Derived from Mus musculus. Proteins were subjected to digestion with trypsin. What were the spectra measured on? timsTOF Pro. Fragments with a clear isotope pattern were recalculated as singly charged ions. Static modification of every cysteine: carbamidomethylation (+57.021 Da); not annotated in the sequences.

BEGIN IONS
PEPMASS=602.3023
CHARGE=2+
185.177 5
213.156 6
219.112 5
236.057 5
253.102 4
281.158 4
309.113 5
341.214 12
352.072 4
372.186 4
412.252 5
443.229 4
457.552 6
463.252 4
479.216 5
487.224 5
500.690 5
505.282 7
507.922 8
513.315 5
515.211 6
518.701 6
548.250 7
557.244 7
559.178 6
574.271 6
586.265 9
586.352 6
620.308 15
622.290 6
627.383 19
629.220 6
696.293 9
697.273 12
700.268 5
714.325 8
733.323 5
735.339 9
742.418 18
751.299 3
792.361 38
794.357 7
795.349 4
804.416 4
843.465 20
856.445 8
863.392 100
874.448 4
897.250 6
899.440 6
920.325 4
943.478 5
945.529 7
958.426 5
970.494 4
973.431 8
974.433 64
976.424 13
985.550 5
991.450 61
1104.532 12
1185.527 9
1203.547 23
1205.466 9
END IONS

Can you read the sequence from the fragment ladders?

Given a precursor m/z of 602.3023 and a charge of 2+, the neutral mass equals 1202.590 Da.

With water plus a proton (19.018) as the starting point, the y ladder from the C-terminus reads:
y? 505.282: +486.264 = an open gap
y? 620.308: +115.026 = D
y? 735.339: +115.031 = D
y? 792.361: +57.022 = G
y? 863.392: +71.031 = A
y? 991.450: +128.058 = Q
y? 1104.532: +113.082 = L/I
Interval from the last y ion to the full peptide (MH+): 99.07 = V

b ladder from the N-terminus, baseline proton = 1.007:
b2 213.156: +212.149 = a gap (could be L/I + V, in either order)
b3 341.214: +128.058 = Q
b4 412.252: +71.038 = A

Sequence with mass gaps: VLQAGDD{486.264}. Read L as L or I.

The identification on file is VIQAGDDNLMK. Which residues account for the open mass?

NLMK weighs 486.262, for the gap of 486.264.
Its calculated mass is 1202.597 Da, and the precursor gives 1202.590.

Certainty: secure
What each peak is: [(863.392, "y8"), (974.433, "y9-NH3"), (991.450, "y9"), (792.361, "y7"), (620.308, "y5"), (1104.532, "y10"), (341.214, "b3"), (735.339, "y6"), (973.431, "y9-H2O"), (505.282, "y4"), (213.156, "b2"), (487.224, "y9-H2O^2"), (412.252, "b4"), (795.349, "b8-H2O")]